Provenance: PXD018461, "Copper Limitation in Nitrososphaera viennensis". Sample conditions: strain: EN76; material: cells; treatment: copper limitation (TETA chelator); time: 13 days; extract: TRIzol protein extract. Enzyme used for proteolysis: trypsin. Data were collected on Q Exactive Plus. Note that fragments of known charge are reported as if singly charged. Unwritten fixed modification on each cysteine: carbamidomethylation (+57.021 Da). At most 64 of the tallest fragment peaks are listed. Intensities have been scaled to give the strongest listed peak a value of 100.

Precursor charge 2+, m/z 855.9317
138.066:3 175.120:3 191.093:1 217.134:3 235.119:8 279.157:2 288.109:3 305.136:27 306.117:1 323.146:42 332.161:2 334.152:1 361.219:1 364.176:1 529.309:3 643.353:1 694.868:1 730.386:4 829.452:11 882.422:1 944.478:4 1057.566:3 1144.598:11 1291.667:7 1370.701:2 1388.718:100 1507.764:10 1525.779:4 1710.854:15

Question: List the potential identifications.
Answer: NAHPFSLDVSNPASVR
Conf.: 99%

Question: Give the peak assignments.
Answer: 175.120: y1 | 235.119: internal HP | 305.136: b3-H2O | 306.117: b3-NH3 | 323.146: b3 | 332.161: internal PFS | 361.219: y3 | 529.309: y5 | 643.353: y6 | 694.868: y13 2+ | 730.386: y7 | 829.452: y8 | 944.478: y9 | 1057.566: y10 | 1144.598: y11 | 1291.667: y12 | 1370.701: y13-H2O | 1388.718: y13 | 1507.764: y14-H2O | 1525.779: y14 | 1710.854: prec

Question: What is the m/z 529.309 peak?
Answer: At m/z 529.309 the ion is y5, which denotes the last 5 residues (PASVR), charge 1+.

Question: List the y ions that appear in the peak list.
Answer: y1, y3, y5, y6, y7, y8, y9, y10, y11, y12, y13 and y14.

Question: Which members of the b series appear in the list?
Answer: b3.

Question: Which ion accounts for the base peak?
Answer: It is y13 at m/z 1388.718: the last 13 residues (PFSLDVSNPASVR), charge 1+.